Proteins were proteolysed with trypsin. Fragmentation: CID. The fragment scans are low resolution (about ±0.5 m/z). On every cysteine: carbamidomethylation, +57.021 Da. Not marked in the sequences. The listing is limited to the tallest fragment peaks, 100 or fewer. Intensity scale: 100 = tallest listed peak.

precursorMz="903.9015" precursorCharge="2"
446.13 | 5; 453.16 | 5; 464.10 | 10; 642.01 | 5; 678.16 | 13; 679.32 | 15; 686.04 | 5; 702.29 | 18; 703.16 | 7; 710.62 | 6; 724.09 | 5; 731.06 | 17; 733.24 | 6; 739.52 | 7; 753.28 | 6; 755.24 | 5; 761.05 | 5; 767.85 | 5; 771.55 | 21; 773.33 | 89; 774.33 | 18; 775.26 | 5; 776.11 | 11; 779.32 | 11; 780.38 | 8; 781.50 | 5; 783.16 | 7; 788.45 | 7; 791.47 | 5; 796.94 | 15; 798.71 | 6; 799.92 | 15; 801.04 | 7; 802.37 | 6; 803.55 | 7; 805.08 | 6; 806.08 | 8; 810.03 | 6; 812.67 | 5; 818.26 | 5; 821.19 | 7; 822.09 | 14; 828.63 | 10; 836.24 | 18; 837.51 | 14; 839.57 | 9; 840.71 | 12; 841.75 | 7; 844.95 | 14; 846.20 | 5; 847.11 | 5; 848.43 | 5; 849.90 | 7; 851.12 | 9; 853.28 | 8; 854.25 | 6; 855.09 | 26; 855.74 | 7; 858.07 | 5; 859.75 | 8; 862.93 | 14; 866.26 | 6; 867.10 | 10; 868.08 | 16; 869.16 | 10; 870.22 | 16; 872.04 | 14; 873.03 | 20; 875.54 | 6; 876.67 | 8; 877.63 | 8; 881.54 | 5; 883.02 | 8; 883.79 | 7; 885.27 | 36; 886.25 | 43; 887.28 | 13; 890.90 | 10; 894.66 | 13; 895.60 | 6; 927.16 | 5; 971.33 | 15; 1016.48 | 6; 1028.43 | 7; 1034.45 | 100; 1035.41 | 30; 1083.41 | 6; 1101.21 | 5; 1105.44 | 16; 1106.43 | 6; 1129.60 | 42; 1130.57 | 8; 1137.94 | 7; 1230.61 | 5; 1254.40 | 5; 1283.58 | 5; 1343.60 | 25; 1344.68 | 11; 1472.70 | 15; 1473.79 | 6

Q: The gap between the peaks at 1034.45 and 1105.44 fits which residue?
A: The spacing comes out at 70.99. That corresponds to alanine (A), residue mass 71.04.

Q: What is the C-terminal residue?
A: Aspartate [D].

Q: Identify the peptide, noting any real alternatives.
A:
1. DVSRDEAPTGTTIESGGD, probability 0.99

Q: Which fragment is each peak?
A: y5-H2O at 446.13, y5 at 464.10, y7 at 678.16, b6 at 702.29, b6 13C at 703.16, y15++ at 753.28, b7-H2O at 755.24, b7 at 773.33, b7 13C at 774.33, y8 at 779.32, y16++ at 796.94, y9-H2O at 818.26, y9 at 836.24, b17++ or y17-H2O++ at 837.51, b8-NH3 at 853.28, b8 at 870.22, b9 at 971.33, y11-H2O at 1016.48, b10 at 1028.43, y11 at 1034.45, y11 13C at 1035.41, y12 at 1105.44, y12 13C at 1106.43, b11 at 1129.60, b11 13C at 1130.57, b12 at 1230.61, b13 at 1343.60, b13 13C at 1344.68, b14 at 1472.70, b14 13C at 1473.79

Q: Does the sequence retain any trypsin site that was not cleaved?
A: n = 1; after R4.

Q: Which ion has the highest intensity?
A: The ion observed at m/z 1034.45 is y11. It represents the last 11 residues (PTGTTIESGGD), charge 1+.

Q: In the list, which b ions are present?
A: b6, b7, b8, b9, b10, b11, b12, b13 and b14.